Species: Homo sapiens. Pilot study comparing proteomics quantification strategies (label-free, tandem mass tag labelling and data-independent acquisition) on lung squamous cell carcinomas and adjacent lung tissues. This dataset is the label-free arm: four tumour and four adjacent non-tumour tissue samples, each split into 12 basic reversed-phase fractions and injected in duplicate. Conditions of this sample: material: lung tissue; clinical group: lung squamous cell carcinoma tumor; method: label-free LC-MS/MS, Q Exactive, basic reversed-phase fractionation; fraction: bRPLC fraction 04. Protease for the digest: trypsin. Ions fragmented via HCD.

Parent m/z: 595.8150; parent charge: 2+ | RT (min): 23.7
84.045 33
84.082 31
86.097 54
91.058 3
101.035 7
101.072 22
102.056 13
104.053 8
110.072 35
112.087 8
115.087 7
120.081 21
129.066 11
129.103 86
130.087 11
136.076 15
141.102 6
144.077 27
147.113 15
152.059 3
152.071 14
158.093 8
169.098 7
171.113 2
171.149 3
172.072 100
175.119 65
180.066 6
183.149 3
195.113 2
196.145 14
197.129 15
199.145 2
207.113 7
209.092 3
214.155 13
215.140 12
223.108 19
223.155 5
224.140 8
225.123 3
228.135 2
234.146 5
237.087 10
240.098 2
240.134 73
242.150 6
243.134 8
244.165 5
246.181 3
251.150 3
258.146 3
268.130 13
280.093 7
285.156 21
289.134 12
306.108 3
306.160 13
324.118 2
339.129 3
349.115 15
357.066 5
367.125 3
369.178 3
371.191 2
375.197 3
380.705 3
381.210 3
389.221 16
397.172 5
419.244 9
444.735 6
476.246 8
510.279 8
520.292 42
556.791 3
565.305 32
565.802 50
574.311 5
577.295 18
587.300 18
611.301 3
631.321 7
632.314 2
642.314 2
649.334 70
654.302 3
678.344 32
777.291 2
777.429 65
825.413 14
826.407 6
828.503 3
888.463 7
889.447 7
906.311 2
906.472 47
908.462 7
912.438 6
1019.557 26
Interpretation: [Carbamyl]-QLEKETLMR (prob. 0.99)
Modifications: carbamylation on the N-terminus; Theoretical neutral mass: 1189.6125 Da; Mass error: +2.5 ppm; Share of listed intensity explained: 59%; Protein's organism: Homo sapiens; Order taken from the database: none
Annotated peaks: 172.072 is b1; 240.134 is internal-EK-H2O; 649.334 is y5; 777.429 is y6; 175.119 is y1; 86.097 is imm(L/I); 906.472 is y7; 520.292 is y4; 84.045 is imm(E-H2O); 84.082 is imm(K-NH3); 144.077 is a1; 1019.557 is y8; 101.072 is imm(Q); 285.156 is b2; 587.300 is precursor-NH3^2; 389.221 is y6^2; 197.129 is internal-TL-H2O; 102.056 is imm(E); 306.160 is y2; 268.130 is b2-NH3; 215.140 is internal-TL; 289.134 is y2-NH3; 419.244 is y3; 510.279 is y8^2; 158.093 is y1-NH3; 243.134 is internal-LE; 112.087 is imm(R-NH3); 104.053 is imm(M); 888.463 is y7-H2O; 889.447 is y7-NH3; 631.321 is y5-H2O; 444.735 is y7-H2O^2; 397.172 is b3-NH3; 225.123 is internal-LE-H2O; 258.146 is internal-EK; 380.705 is y6-NH3^2; 632.314 is y5-NH3